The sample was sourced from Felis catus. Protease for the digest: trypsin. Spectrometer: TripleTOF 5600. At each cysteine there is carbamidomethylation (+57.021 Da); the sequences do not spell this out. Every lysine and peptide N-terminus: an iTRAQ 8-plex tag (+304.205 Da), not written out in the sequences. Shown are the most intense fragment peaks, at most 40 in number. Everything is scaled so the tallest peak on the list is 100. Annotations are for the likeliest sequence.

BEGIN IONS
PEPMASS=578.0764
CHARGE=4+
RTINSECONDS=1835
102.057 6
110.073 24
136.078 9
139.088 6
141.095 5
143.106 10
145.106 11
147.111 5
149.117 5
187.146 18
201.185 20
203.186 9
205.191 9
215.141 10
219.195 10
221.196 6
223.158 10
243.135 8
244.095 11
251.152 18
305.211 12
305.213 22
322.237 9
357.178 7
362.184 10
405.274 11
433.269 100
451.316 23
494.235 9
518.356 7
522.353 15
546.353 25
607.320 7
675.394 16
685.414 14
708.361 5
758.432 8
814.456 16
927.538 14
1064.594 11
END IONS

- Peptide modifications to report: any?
  No.

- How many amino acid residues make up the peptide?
  Length: 14 residues.

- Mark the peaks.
  - 451.32: y1 +K
- 522.35: y2 +A
- 685.41: y3 +Y
- 814.46: y4 +E
- 927.54: y5 +L
- 1064.59: y6 +H
- 433.27: b1 +Q
- 546.35: b2 +L
- 675.39: b3 +E
- 758.43: b4-H2O
- 405.27: a1
- 518.36: a2
- 243.14: internal LE
- 357.18: internal IDQ
- 494.24: internal DQLH
- 305.21: whole tag

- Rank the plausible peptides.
  QLETIDQLHLEYAK
Estimated confidence: 0.99
Other possibilities: -

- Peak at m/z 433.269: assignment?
  m/z 433.269 = b1; the first residue (Q), charge 1+.

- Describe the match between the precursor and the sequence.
  Compared with the calculated m/z (578.0795), the error amounts to -5.3 ppm.

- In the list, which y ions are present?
  y1, y2, y3, y4, y5 and y6.